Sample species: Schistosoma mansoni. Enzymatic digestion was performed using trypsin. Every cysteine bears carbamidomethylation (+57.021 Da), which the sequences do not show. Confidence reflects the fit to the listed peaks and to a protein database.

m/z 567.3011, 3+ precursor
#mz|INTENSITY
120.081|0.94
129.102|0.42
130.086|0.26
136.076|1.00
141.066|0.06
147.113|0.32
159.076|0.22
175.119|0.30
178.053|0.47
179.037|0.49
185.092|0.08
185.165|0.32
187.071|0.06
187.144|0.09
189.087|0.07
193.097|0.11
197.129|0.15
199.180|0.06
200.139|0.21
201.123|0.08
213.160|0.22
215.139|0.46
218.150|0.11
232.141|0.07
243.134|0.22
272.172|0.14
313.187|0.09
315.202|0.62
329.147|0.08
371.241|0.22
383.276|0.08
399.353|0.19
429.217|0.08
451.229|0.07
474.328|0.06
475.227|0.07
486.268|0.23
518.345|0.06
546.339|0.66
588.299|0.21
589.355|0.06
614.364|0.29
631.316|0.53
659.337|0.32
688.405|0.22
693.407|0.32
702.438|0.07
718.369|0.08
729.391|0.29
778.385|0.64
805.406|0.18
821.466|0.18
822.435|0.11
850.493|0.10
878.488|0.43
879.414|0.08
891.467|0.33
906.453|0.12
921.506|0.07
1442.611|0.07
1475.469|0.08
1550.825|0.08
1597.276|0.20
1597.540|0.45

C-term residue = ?
Lysine [K].

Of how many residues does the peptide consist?
Residues: 15.

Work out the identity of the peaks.
* 136.076 = imm Y
* 120.081 = imm F
* 546.339 = b_4+
* 315.202 = y_3+
* 878.488 = b_7+
* 129.102 = y_1-H2O+
* 693.407 = b_5+
* 147.113 = y_1+
* 659.337 = y_7+
* 130.086 = y_1-NH3+
* 588.299 = y_6+
* 200.139 = y_2-H2O+
* 821.466 = b_6+
* 218.150 = y_2+
* 850.493 = a_7+
* 201.123 = y_2-NH3+
* 383.276 = b_3+
* 879.414 = y_9+
* 518.345 = a_4+

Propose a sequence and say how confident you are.
RLLYFQGYATGDPAK [high, 99%]